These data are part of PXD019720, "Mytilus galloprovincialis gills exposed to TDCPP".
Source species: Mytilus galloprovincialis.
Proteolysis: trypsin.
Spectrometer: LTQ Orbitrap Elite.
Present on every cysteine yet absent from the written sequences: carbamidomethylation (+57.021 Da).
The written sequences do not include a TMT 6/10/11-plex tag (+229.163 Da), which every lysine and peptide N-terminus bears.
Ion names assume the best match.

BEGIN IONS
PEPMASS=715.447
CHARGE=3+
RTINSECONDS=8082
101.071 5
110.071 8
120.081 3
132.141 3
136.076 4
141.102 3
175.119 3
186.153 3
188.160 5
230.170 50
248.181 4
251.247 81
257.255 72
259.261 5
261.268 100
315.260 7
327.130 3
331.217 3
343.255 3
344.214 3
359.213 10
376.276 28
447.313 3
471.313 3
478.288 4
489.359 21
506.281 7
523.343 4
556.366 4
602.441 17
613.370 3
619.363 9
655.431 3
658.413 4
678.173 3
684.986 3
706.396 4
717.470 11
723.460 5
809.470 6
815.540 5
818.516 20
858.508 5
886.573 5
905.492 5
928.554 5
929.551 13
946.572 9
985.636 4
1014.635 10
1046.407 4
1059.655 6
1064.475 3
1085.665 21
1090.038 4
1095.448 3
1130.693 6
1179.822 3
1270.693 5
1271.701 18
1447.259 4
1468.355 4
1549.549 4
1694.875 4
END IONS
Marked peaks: y1 = 376.276, y2 = 489.359, y3 = 602.441, y4 = 717.470, y5 = 818.516, y6 = 946.572, y7 = 1059.655, y8 = 1130.693, b1 = 343.255, b3 = 815.540, b4 = 886.573, b5 = 1014.635, b6 = 1085.665, y6-H2O = 928.554, y6-NH3 = 929.551, a1 = 315.260, immonium Q = 101.071, whole tag = 230.170
Candidate: LKDAQALQTDILK
Probability correct: 0.99
PTMs: only the fixed ones | Elemental formula: C88[13C]12H173N20[15N]3O27 | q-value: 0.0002 | Neutral mass: 2143.319 Da